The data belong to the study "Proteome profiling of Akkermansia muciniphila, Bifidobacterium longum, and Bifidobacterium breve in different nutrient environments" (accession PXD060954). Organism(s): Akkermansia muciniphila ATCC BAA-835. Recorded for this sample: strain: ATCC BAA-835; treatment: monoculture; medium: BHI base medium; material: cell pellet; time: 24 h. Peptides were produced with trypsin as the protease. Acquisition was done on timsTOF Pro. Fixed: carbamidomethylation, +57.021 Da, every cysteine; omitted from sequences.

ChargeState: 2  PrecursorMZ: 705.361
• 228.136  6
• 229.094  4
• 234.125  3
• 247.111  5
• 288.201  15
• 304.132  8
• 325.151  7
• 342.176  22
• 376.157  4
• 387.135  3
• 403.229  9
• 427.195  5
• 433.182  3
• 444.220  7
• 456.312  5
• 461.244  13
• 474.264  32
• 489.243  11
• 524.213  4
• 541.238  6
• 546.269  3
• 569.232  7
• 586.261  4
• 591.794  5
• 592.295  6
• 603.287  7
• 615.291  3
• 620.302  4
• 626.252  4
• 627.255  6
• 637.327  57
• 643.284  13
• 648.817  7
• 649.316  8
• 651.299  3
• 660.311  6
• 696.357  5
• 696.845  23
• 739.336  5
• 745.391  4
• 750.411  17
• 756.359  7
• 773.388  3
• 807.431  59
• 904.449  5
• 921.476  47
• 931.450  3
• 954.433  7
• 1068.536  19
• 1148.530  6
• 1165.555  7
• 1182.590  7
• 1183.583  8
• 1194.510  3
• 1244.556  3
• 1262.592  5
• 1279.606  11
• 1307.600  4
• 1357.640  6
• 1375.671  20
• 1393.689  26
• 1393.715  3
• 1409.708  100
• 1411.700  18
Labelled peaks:
mz,ion
228.136,b(2)
229.094,int(NN)
288.201,y(2)
325.151,b(3)-NH3
342.176,b(3)
376.157,int(NNF)
403.229,y(3)
433.182,int(NFNG)
461.244,y(8)^2
474.264,y(4)
489.243,b(4)
586.261,b(5)-NH3
591.794,y(10)^2
592.295,y(10)^2 13C
603.287,b(5)
620.302,y(5)-NH3
637.327,y(5)
643.284,b(6)-NH3
648.817,y(11)^2
649.316,y(11)^2 13C
660.311,b(6)
696.357,precursor-H2O^2
696.845,precursor-NH3^2
745.391,a(7)
750.411,y(6)
756.359,b(7)-NH3
773.388,b(7)
807.431,y(7)
904.449,y(8)-NH3
921.476,y(8)
1068.536,y(9)
1165.555,y(10)-NH3
1182.590,y(10)
1279.606,y(11)-NH3
1409.708,precursor
Best match: LNNFNGLYADLR
How sure: almost certain
Not ruled out: nothing close
PTMs: none; Formula: C63H96N18O19; Theoretical neutral mass: 1408.7099 Da; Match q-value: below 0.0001; Source protein: D-3-phosphoglycerate dehydrogenase (Amuc_0705, B2UQ07); Precursor neutral mass: 1408.707 Da; Order not shown by the fragments: L11-R12